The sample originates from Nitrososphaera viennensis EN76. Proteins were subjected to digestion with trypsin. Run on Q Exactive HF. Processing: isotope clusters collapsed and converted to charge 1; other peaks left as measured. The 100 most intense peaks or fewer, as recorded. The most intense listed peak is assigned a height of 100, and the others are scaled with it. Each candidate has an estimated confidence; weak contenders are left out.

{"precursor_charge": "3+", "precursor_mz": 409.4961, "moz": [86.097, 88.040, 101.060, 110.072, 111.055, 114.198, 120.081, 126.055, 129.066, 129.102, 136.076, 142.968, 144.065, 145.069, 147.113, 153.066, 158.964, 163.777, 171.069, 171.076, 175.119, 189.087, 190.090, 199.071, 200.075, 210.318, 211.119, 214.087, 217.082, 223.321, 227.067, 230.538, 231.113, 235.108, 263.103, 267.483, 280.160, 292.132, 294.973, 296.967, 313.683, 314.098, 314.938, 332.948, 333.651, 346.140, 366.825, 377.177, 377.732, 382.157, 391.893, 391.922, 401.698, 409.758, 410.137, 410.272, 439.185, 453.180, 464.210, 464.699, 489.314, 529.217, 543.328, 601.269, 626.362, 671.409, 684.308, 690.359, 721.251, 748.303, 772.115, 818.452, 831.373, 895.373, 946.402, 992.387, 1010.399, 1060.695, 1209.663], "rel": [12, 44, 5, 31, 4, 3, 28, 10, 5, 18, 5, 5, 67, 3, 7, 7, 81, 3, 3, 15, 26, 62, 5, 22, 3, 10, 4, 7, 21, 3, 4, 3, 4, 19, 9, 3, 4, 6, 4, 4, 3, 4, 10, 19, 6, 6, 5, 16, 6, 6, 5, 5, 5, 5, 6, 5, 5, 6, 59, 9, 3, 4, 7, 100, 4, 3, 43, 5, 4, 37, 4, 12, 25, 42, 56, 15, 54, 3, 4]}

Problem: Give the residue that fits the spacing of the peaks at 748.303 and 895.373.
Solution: Taking the difference yields 147.070, in agreement with phenylalanine (F), residue mass 147.068.

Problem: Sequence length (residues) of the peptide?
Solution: 10 amino acid residues.

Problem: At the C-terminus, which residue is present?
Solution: R, arginine.

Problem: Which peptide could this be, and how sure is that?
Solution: DTDFM(+15.99)HSSDR (very strong, 99%)

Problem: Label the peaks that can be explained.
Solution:
88.04: a1
110.07: imm H
120.08: imm F
175.12: y1
189.09: a2
190.09: a2 isotope
199.07: b2-H2O
200.08: b2-H2O isotope
217.08: b2
235.11: internal DF-CO
263.10: internal DF
292.13: y5-H2O 2+
314.10: b3-H2O
377.18: y3
410.14: internal DFM(+15.99)
439.19: y7-H2O 2+
464.21: y4
601.27: y5
684.31: y6-CH4SO
748.30: y6
831.37: y7-CH4SO
895.37: y7
946.40: y8-CH4SO
992.39: y8-H2O
1010.40: y8